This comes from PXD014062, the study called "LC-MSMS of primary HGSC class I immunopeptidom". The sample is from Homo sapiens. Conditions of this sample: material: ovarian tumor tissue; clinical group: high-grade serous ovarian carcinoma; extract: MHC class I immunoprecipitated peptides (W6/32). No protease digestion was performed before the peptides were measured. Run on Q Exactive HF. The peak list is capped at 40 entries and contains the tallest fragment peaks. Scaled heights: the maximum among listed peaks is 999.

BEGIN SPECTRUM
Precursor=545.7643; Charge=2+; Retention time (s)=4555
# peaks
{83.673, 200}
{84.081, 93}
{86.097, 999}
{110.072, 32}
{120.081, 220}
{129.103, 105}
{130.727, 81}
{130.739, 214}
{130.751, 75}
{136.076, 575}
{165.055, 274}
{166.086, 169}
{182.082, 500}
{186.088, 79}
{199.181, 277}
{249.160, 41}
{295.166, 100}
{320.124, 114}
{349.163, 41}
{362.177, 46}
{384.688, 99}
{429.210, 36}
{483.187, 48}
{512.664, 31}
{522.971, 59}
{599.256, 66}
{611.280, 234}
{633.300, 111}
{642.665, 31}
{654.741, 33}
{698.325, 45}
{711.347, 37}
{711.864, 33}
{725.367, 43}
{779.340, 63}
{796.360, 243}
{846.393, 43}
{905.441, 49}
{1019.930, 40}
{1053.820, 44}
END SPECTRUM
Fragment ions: 84.08 (immonium K-NH3) | 86.10 (immonium L/I) | 120.08 (immonium F) | 136.08 (immonium Y) | 182.08 (y1) | 186.09 (b2) | 295.17 (y2) | 320.12 (DGF internal) | 429.21 (b4) | 483.19 (DGFY internal) | 633.30 (b6) | 779.34 (b7-NH3) | 796.36 (b7) | 905.44 (y7)
Match: GQKDGFYLY [very strong]
PTMs: none
Elemental formula: C52H71N11O15
Theoretical neutral mass: 1089.5131 Da
Precursor mass error: +0.9 ppm
Backbone bonds with an ion: 5 of 8
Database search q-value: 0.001
Source protein: E3 ubiquitin-protein ligase CBL-C (CBLC, Q9ULV8)
Neutral mass: 1089.514 Da